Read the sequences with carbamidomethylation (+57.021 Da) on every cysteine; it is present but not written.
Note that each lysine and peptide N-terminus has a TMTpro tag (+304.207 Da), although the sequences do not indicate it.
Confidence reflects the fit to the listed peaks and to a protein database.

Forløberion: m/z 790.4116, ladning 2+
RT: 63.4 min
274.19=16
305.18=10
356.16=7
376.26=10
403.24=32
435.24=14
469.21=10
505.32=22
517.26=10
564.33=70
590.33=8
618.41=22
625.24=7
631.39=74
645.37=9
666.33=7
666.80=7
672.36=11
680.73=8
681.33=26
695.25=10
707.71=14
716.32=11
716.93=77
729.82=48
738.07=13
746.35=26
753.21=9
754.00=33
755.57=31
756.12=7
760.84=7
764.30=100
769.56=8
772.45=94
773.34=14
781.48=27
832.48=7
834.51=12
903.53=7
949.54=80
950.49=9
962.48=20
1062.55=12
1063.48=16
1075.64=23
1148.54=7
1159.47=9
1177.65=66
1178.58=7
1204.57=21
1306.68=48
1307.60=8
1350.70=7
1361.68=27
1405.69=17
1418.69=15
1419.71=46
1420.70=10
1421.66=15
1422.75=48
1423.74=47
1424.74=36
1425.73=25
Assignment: AEISEDIDEVR
Probability: 99%
Other possibilities: n/a
PTMs: only the fixed ones
Chemical formula: C60[13C]7H111N15[15N]2O26
Calculated mass: 1578.8062 Da
Mass error: +1.6 ppm
Explained intensity: 36%
Bond coverage: 9 of 10
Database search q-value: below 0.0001
Species: Streptomyces formicae
Precursor neutral mass: 1578.809 Da
Order taken from the database: S4-E5
Peak identities:
274.19=16 "y2"
305.18=10 "?"
356.16=7 "?"
376.26=10 "b1"
403.24=32 "y3"
435.24=14 "?"
469.21=10 "?"
505.32=22 "b2"
517.26=10 "?"
564.33=70 "?"
590.33=8 "a3"
618.41=22 "b3"
625.24=7 "?"
631.39=74 "y5"
645.37=9 "?"
666.33=7 "?"
666.80=7 "?"
672.36=11 "?"
680.73=8 "?"
681.33=26 "?"
695.25=10 "?"
707.71=14 "?"
716.32=11 "?"
716.93=77 "?"
729.82=48 "?"
738.07=13 "?"
746.35=26 "y6"
753.21=9 "?"
754.00=33 "?"
755.57=31 "?"
756.12=7 "?"
760.84=7 "?"
764.30=100 "?"
769.56=8 "?"
772.45=94 "?"
773.34=14 "?"
781.48=27 "precursor-H2O 2+"
832.48=7 "?"
834.51=12 "b5"
903.53=7 "?"
949.54=80 "b6"
950.49=9 "b6 M+1"
962.48=20 "y8"
1062.55=12 "b7"
1063.48=16 "?"
1075.64=23 "y9"
1148.54=7 "?"
1159.47=9 "?"
1177.65=66 "b8"
1178.58=7 "b8 M+1"
1204.57=21 "y10"
1306.68=48 "b9"
1307.60=8 "b9 M+1"
1350.70=7 "?"
1361.68=27 "?"
1405.69=17 "b10"
1418.69=15 "?"
1419.71=46 "?"
1420.70=10 "?"
1421.66=15 "?"
1422.75=48 "?"
1423.74=47 "?"
1424.74=36 "?"
1425.73=25 "?"

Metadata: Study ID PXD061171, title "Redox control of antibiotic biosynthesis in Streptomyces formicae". Species sampled: Streptomyces formicae. Experimental condition: material: whole-cell biomass; medium: SFM agar; time: 5 days growth. The protein sample was treated with trypsin for digestion. Peptides were fragmented with CID and the spectra were recorded on Orbitrap Eclipse. Fragments were measured at unit resolution, so match them within 0.5 m/z.